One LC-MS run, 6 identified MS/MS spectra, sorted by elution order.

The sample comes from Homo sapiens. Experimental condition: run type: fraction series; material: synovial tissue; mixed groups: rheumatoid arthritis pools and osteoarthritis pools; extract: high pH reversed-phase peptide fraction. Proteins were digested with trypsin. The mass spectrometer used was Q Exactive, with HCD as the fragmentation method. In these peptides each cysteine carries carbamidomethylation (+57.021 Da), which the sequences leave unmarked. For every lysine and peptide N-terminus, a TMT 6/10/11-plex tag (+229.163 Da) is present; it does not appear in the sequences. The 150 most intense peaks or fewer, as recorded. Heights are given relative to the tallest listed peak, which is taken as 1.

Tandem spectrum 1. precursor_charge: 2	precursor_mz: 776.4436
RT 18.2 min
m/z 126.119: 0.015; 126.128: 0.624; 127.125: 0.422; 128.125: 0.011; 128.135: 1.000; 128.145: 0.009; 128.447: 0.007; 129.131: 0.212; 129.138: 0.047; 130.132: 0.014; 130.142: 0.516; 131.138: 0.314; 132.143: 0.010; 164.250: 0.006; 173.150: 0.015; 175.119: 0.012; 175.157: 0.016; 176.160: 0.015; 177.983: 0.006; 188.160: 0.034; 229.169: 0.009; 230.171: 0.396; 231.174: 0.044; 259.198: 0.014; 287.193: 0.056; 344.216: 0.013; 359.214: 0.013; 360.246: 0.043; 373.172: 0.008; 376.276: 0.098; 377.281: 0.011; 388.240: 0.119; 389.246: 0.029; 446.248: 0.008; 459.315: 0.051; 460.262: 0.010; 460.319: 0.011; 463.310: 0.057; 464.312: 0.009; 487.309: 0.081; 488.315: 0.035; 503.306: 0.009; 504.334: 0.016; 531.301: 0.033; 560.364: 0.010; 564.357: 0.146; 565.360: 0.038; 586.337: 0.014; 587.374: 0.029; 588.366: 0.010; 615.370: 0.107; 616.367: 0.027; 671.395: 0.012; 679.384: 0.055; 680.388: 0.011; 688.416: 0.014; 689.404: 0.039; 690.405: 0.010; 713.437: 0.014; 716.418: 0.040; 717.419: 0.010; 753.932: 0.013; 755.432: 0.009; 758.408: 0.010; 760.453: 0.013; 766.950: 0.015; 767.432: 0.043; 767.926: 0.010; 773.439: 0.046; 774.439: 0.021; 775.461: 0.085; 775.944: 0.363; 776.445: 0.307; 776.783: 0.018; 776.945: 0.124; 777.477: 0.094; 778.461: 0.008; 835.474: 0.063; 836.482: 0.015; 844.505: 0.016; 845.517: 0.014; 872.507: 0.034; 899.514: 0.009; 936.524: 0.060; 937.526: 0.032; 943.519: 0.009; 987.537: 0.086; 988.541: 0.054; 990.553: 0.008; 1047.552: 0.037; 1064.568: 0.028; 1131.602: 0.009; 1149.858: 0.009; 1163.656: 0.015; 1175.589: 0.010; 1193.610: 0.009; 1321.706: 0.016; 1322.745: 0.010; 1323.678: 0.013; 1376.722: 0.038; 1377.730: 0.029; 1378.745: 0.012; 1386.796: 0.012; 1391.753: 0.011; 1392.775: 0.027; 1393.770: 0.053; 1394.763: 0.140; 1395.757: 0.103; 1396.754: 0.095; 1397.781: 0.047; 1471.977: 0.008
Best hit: GTVQTGVDTSK at M+1
ID confidence: 0.99
Peak annotations: 128.14 tag reporter, 126.13 tag reporter, 130.14 tag reporter, 127.13 tag reporter, 230.17 tag ion, 775.94 parent^2, 131.14 tag reporter, 776.45 parent^2 M+1, 129.13 tag reporter, 564.36 y3, 776.95 parent^2 M+2, 388.24 b2, 615.37 b4, 376.28 y1, 987.54 b8, 487.31 b3, 835.47 y6, 936.52 y7, 463.31 y2, 287.19 b1, 679.38 y4, 988.54 b8 M+1, 459.32 a3, 129.14 tag reporter, 773.44 b6, 231.17 tag ion M+1, 767.43 parent-NH3^2, 360.25 a2, 716.42 b5, 565.36 y3 M+1, 1047.55 y8-NH3, 488.32 b3 M+1, 872.51 b7, 937.53 y7 M+1, 389.25 b2 M+1, 587.37 a4, 616.37 b4 M+1, 774.44 b6 M+1, 126.12 tag reporter, 1163.66 y9, 836.48 y6 M+1, 130.13 tag reporter, 259.20 a1, 377.28 y1 M+1, 680.39 y4 M+1, 128.13 tag reporter, 460.32 a3 M+1, 717.42 b5 M+1, 132.14 tag reporter M+1, 755.43 b6-H2O, 464.31 y2 M+1, 373.17 int(TGVD), 778.46 y5

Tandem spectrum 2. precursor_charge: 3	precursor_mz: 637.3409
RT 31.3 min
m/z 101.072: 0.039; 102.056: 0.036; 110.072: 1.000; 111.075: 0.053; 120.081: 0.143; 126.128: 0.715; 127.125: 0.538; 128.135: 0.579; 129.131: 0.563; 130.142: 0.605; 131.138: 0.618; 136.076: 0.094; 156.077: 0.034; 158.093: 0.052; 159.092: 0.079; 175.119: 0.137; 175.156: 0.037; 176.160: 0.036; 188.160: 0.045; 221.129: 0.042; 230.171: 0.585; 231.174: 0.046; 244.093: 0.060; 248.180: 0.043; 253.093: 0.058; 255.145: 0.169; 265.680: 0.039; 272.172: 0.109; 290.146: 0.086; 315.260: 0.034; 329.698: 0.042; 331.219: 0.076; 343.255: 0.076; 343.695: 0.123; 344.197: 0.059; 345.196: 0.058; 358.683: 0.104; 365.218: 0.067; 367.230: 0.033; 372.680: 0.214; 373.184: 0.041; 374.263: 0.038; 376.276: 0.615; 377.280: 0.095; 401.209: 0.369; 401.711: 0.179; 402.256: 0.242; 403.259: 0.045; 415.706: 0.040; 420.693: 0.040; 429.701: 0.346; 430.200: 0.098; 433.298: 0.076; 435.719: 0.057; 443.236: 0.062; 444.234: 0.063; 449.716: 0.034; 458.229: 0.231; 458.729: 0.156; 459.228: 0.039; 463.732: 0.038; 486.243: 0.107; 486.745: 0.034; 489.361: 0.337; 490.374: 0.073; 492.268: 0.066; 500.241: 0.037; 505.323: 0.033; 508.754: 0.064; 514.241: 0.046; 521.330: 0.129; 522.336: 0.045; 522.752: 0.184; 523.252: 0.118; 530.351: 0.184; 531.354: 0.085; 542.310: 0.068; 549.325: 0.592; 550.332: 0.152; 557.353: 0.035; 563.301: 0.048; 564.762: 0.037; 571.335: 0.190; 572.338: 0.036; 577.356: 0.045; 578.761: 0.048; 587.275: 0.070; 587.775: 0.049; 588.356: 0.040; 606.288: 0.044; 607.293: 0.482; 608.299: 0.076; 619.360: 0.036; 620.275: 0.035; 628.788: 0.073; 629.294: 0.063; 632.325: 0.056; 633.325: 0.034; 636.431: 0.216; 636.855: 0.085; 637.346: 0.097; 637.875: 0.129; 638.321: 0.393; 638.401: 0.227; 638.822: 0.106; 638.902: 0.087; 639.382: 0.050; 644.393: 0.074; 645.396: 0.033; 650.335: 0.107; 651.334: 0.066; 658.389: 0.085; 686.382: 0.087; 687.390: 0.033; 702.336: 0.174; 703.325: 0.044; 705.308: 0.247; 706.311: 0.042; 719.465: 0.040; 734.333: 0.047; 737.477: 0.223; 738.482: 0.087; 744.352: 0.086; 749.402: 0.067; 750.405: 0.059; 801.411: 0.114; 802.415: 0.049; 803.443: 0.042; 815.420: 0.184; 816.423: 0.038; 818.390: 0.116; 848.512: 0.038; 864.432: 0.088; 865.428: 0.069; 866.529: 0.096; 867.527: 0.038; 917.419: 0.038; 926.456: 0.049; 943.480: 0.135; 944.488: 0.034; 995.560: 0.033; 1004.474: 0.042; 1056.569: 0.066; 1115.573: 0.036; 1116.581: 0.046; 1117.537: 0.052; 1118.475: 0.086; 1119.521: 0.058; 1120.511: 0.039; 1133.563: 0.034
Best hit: TAFHDNEETFLK
ID confidence: 0.99
Peak annotations: 110.07 imm(H), 126.13 tag reporter, 131.14 tag reporter, 376.28 y1, 130.14 tag reporter, 549.33 b3, 230.17 tag ion, 128.14 tag reporter, 129.13 tag reporter, 127.13 tag reporter, 401.21 b5^2, 489.36 y2, 402.26 b2, 458.23 b6^2, 737.48 y4, 522.75 b7^2, 401.71 b5^2 M+1, 458.73 b6^2 M+1, 550.33 b3 M+1, 120.08 imm(F), 521.33 a3, 343.70 b4^2, 523.25 b7^2 M+1, 801.41 b5, 637.35 parent^3, 377.28 y1 M+1, 738.48 y4 M+1, 686.38 b4, 658.39 a4, 331.22 b1, 628.79 b9-H2O^2, 587.28 b8^2, 629.29 b9-H2O^2 M+1, 244.09 int(NE), 344.20 b4^2 M+1, 253.09 int(HD), 111.08 imm(H) M+1, 802.42 b5 M+1, 587.78 b8^2 M+1, 578.76 b8-NH3^2, 514.24 b7-NH3^2, 231.17 tag ion M+1, 522.34 a3 M+1, 403.26 b2 M+1, 719.47 y4-H2O, 459.23 b6^2 M+2, 374.26 a2, 848.51 y5-H2O, 102.06 imm(E), 449.72 b6-NH3^2, 995.56 y6, 687.39 b4 M+1

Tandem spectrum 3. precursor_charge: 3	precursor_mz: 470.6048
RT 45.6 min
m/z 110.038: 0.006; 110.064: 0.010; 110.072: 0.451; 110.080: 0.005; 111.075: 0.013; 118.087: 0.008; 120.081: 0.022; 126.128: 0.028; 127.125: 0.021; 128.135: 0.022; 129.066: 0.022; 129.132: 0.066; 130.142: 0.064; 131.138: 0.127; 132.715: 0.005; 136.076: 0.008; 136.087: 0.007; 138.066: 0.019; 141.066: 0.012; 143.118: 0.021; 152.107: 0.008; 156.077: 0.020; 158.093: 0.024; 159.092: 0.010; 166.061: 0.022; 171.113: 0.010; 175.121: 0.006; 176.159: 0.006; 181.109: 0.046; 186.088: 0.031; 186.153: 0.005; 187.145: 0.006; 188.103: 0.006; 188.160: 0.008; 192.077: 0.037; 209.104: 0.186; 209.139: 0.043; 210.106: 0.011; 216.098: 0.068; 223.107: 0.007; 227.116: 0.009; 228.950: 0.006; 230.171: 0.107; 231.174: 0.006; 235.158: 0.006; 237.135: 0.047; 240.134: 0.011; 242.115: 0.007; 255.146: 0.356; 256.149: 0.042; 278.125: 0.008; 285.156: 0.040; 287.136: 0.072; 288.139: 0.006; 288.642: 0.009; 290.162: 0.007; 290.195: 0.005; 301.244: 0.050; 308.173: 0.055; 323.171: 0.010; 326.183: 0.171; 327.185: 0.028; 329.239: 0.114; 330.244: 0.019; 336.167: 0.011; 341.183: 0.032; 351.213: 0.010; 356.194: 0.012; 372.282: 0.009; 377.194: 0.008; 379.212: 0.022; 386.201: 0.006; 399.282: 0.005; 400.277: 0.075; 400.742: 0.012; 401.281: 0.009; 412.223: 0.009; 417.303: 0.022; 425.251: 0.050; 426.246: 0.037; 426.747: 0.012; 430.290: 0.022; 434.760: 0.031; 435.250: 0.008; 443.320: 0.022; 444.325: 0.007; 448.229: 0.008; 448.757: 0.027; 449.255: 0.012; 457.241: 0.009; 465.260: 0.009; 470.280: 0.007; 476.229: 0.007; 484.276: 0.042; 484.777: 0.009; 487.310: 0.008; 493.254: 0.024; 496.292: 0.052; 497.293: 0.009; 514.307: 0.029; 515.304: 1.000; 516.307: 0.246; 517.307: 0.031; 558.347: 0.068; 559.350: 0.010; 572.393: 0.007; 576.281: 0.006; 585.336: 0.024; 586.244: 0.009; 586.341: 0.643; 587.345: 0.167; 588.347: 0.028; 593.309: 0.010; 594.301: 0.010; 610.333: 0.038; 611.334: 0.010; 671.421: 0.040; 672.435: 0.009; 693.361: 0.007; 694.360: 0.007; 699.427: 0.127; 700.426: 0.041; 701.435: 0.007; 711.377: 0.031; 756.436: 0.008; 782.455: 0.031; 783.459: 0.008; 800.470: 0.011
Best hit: VADALTNAVAHV
ID confidence: 0.99
Peak annotations: 515.30 b3, 586.34 b4, 110.07 imm(H), 255.15 y2, 516.31 b3 M+1, 209.10 int(AH), 326.18 y3, 587.35 b4 M+1, 699.43 b5, 131.14 tag reporter, 329.24 b1, 230.17 tag ion, 400.28 b2, 287.14 int(TNA), 558.35 a4, 216.10 int(TN), 129.13 tag reporter, 130.14 tag reporter, 308.17 y3-H2O, 496.29 y5, 425.25 y4, 301.24 a1, 237.14 y2-H2O, 181.11 int(AH-CO), 256.15 y2 M+1, 700.43 b5 M+1, 285.16 int(NAV), 610.33 y6, 782.46 b6-H2O, 186.09 int(NA), 517.31 b3 M+2, 711.38 y7, 327.19 y3 M+1, 588.35 b4 M+2, 126.13 tag reporter, 158.09 int(NA-CO), 128.14 tag reporter, 379.21 int(AVAH), 143.12 int(AV-CO), 127.13 tag reporter, 330.24 b1 M+1, 111.08 imm(H) M+1, 356.19 y7^2, 800.47 b6, 210.11 int(AH) M+1, 593.31 y6-NH3, 559.35 a4 M+1, 171.11 int(AV), 611.33 y6 M+1, 401.28 b2 M+1, 372.28 a2, 497.29 y5 M+1, 487.31 a3, 783.46 b6-H2O M+1, 118.09 y1, 694.36 y7-NH3, 701.44 b5 M+2, 188.10 int(TN-CO), 386.20 int(TNAV), 231.17 tag ion M+1, 288.14 int(TNA) M+1

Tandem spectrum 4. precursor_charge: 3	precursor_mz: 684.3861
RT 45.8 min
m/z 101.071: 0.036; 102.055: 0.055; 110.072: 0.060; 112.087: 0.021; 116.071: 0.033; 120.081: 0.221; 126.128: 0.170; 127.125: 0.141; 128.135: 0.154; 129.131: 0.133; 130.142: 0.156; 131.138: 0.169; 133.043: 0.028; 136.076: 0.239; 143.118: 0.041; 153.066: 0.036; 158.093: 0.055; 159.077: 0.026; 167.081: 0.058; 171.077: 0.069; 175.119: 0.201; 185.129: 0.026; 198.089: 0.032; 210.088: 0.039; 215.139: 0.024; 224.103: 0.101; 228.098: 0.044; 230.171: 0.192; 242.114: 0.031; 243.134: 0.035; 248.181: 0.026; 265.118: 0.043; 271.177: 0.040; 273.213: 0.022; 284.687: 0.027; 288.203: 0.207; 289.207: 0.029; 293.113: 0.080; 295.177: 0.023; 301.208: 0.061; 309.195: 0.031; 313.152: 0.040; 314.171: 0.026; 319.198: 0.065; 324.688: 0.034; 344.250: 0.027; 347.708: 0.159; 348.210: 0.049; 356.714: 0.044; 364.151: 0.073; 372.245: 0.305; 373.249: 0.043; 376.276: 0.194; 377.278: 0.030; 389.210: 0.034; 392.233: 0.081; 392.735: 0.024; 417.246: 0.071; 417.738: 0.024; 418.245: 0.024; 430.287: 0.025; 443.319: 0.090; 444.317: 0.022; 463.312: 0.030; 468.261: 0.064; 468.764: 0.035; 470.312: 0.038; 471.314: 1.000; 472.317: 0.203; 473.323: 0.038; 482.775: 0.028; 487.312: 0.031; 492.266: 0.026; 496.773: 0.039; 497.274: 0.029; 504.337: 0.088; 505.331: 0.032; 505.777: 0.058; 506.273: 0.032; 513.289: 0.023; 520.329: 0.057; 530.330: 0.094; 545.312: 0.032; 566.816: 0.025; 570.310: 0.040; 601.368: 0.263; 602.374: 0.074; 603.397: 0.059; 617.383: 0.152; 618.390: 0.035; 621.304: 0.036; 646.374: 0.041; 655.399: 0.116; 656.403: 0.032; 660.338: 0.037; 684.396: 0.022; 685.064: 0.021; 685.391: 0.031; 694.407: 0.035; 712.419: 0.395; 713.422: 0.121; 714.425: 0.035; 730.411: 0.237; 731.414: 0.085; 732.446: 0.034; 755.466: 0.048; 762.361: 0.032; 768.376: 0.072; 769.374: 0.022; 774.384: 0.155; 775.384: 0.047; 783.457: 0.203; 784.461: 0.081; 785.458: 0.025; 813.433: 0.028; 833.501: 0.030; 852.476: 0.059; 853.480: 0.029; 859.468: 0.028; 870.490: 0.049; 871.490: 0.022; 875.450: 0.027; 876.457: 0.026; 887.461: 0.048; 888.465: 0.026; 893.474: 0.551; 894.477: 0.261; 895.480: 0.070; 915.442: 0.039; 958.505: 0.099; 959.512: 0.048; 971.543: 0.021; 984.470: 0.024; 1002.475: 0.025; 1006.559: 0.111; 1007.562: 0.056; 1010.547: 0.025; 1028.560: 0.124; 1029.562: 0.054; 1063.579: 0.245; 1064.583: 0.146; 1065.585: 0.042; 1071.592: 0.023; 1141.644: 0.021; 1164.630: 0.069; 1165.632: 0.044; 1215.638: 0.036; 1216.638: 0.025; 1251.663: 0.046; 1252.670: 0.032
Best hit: SIN(deam)DNIAIFTEVQK
ID confidence: 0.90
Peak annotations: 120.08 imm(F), 376.28 y1, 230.17 tag ion, 126.13 tag reporter, 131.14 tag reporter, 130.14 tag reporter, 774.38 b5, 128.14 tag reporter, 127.13 tag reporter, 129.13 tag reporter, 958.51 b7, 504.34 y2, 417.25 y5^2, 603.40 y3, 102.06 imm(E), 887.46 b6, 959.51 b7 M+1, 775.38 b5 M+1, 660.34 b4, 101.07 imm(Q), 732.45 y4, 545.31 b3, 487.31 y2-NH3, 833.50 y5, 377.28 y1 M+1, 859.47 y13-NH3^2, 888.47 b6 M+1, 430.29 b2, 1071.59 b8

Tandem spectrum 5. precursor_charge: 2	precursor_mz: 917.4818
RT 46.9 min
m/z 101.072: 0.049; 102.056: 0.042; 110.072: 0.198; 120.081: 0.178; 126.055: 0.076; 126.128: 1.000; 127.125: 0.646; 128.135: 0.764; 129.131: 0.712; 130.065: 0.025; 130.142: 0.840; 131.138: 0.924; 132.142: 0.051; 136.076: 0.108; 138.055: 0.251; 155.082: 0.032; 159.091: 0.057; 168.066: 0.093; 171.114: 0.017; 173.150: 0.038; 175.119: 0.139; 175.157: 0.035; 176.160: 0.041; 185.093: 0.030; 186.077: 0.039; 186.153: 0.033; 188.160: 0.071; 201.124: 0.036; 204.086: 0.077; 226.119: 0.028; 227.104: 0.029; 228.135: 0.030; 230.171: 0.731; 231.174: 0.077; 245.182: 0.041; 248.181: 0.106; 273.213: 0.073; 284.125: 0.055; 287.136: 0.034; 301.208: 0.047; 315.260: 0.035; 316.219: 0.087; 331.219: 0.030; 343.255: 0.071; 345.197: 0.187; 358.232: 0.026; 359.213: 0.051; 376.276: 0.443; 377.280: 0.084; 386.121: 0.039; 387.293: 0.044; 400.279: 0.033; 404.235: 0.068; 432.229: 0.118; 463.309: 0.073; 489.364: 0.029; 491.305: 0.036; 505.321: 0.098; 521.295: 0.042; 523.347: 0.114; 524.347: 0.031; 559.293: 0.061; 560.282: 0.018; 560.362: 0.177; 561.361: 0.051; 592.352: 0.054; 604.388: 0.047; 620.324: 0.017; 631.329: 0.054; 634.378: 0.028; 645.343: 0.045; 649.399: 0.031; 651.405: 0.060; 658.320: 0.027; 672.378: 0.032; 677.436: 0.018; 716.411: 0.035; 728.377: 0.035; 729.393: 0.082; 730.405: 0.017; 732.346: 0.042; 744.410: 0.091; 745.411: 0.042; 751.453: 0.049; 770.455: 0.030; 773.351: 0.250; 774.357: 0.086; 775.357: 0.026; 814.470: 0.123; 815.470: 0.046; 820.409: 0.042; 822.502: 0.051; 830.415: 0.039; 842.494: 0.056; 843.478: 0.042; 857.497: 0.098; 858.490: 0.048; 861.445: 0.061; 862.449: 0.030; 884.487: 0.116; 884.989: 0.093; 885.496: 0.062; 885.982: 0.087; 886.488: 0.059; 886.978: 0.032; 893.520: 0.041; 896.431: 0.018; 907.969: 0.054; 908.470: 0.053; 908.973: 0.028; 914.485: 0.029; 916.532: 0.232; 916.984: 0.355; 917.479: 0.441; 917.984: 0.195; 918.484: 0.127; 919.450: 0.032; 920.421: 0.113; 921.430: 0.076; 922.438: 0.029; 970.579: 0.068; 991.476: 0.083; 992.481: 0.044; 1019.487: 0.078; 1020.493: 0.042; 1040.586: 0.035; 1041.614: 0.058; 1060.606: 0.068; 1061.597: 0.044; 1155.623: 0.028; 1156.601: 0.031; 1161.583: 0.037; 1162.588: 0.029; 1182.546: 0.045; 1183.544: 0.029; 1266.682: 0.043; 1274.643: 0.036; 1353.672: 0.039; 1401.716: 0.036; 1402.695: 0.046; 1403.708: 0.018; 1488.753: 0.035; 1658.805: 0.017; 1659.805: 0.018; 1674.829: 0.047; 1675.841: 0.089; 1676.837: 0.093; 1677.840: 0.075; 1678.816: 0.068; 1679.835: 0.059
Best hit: DSPEDFVYQFK at M+1
ID confidence: 0.99
Peak annotations: 126.13 tag reporter, 131.14 tag reporter, 130.14 tag reporter, 128.14 tag reporter, 230.17 tag ion, 129.13 tag reporter, 127.13 tag reporter, 376.28 y1, 773.35 b5, 345.20 b1, 120.08 imm(F), 814.47 y4, 432.23 b2, 523.35 y2, 920.42 b6, 136.08 imm(Y), 774.36 b5 M+1, 377.28 y1 M+1, 1019.49 b7, 231.17 tag ion M+1, 921.43 b6 M+1, 404.24 a2, 1060.61 y6, 651.41 y3, 907.97 parent-H2O^2, 908.47 parent-H2O^2 M+1, 132.14 tag reporter M+1, 101.07 imm(Q), 815.47 y4 M+1, 1182.55 b8, 1020.49 b7 M+1, 102.06 imm(E), 1401.72 y9, 1488.75 y10, 524.35 y2 M+1, 922.44 b6 M+2, 1183.54 b8 M+1, 634.38 y3-NH3, 908.97 parent-H2O^2 M+2, 658.32 b4, 775.36 b5 M+2

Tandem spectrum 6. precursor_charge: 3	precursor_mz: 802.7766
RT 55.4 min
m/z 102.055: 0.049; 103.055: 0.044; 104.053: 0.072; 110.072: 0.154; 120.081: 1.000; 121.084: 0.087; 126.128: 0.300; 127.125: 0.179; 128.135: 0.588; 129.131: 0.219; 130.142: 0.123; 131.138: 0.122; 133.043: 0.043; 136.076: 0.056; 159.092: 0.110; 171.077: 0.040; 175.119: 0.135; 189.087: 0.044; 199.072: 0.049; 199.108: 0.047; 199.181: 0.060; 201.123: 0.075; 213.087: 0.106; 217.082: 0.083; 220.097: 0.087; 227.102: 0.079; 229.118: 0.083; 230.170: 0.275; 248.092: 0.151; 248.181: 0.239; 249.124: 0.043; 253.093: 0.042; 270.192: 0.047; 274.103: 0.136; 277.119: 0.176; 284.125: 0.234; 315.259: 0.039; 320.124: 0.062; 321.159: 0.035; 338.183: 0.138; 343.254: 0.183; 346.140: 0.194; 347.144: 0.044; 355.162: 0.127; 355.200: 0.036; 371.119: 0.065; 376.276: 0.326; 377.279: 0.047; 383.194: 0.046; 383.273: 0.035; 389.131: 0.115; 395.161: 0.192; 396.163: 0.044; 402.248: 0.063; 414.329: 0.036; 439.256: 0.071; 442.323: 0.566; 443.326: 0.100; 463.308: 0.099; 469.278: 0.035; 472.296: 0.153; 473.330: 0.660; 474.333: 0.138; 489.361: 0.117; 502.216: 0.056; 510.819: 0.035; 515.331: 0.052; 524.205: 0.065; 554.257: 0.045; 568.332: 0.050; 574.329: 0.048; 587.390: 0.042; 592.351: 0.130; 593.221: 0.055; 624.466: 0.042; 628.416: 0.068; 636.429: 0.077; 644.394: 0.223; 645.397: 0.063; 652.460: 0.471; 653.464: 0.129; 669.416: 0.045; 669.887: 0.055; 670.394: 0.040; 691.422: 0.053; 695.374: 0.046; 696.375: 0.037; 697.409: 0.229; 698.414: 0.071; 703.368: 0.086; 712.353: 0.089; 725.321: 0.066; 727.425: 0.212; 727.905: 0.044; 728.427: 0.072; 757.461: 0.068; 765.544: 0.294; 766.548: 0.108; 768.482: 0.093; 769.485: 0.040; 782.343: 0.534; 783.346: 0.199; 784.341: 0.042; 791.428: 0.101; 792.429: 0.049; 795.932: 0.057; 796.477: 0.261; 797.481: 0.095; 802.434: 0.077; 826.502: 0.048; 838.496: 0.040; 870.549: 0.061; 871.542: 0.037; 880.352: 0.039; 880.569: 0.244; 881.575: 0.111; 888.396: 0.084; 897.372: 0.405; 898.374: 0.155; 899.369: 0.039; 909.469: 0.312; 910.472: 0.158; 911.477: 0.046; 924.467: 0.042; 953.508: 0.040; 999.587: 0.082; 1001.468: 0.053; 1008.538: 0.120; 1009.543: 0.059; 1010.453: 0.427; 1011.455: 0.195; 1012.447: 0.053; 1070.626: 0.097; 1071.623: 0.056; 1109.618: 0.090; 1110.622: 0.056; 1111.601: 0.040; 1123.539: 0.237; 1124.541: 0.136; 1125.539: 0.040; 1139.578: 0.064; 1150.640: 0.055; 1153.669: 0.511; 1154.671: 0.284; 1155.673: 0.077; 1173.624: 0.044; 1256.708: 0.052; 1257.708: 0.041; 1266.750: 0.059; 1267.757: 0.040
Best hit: LEPQVPEQWAELELIVQR
ID confidence: 0.90
Peak annotations: 128.14 tag reporter, 126.13 tag reporter, 230.17 tag ion, 796.48 b5, 697.41 b4, 129.13 tag reporter, 343.25 b1, 127.13 tag reporter, 472.30 b2, 175.12 y1, 130.14 tag reporter, 131.14 tag reporter, 159.09 imm(W), 1070.63 y9, 797.48 b5 M+1, 768.48 a5, 999.59 y8, 698.41 b4 M+1, 757.46 y6, 628.42 y5, 402.25 y3, 870.55 y7, 1071.62 y9 M+1, 1150.64 b8, 1256.71 y10, 515.33 y4, 102.06 imm(E), 669.42 a4, 1257.71 y10 M+1, 769.49 a5 M+1, 315.26 a1